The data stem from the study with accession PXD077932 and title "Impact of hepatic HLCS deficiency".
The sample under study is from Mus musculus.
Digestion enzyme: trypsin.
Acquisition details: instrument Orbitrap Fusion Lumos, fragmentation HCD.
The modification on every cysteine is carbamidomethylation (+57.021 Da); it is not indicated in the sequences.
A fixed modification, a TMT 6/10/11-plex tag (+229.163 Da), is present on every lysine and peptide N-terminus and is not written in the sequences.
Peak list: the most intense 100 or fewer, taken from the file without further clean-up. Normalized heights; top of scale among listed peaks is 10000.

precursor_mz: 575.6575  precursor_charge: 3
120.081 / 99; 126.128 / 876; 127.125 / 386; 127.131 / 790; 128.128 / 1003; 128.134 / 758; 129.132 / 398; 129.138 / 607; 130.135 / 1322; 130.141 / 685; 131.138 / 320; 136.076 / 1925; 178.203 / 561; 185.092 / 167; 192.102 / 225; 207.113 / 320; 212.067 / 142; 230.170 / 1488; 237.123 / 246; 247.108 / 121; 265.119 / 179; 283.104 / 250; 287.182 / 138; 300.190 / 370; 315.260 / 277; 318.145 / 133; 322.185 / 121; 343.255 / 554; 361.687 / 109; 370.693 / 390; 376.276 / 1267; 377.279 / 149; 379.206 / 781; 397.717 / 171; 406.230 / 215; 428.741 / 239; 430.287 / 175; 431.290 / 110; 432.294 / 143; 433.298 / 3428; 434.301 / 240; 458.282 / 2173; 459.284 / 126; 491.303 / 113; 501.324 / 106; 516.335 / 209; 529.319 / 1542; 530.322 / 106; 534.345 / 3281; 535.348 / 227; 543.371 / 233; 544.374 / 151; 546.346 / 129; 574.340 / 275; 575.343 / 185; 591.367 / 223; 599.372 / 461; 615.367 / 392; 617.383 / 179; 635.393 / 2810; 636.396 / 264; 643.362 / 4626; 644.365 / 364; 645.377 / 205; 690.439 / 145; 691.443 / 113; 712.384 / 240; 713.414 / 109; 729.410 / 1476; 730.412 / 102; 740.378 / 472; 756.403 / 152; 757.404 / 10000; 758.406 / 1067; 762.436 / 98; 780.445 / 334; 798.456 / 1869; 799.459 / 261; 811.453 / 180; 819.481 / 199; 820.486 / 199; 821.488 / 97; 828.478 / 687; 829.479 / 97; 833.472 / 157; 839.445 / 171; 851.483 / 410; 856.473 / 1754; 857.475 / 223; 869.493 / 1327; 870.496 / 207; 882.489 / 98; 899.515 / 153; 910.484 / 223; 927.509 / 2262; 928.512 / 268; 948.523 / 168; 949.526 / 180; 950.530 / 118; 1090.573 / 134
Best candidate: IDANNVAYTTGK
Confidence: very strong
Competing matches: none in contention
Monoisotopic mass: 1723.9510 Da
Precursor mass error: -0.2 ppm
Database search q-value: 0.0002
From protein: Gamma-butyrobetaine dioxygenase (Bbox1, Q924Y0)
Order taken from the database: none
Interpreted peaks: y1 (376.276); y2 (433.298); y3 (534.345); y4 (635.393); y5 (798.456); y6 (869.493); b1 (343.255); b2 (458.282); b3 (529.319); b4 (643.362); b5 (757.404); b6 (856.473); b7 (927.509); b8 (1090.573); y3-H2O (516.335); y4-H2O (617.383); y5-H2O (780.445); y6-H2O (851.483); b5-NH3 (740.378); b6-NH3 (839.445); b7-NH3 (910.484); a1 (315.260); a2 (430.287); a3 (501.324); a4 (615.367); a5 (729.410); a6 (828.478); a7 (899.515); int(YT-CO) (237.123); int(YT-H2O) (247.108); int(YT) (265.119); Imm-Y (136.076); intact tag (230.170); tag reporter (126.128); tag reporter (127.125); tag reporter (127.131); tag reporter (128.128); tag reporter (128.134); tag reporter (129.132); tag reporter (129.138); tag reporter (130.135); tag reporter (130.141); tag reporter (131.138); y1+i (377.279); a2+i (431.290); y2+i (434.301); b2+i (459.284); b3+i (530.322); y3+i (535.348); y4+i (636.396); b4+i (644.365); a5+i (730.412); b5+i (758.406); y5+i (799.459); a6+i (829.479); b6+i (857.475); y6+i (870.496); b7+i (928.512)
Probably mixed in: SIIFEEHM[+15.9949]DK [z=3] - y2 (491.303); b3 (543.371); b4 (690.439); b5 (819.481); b6 (948.523)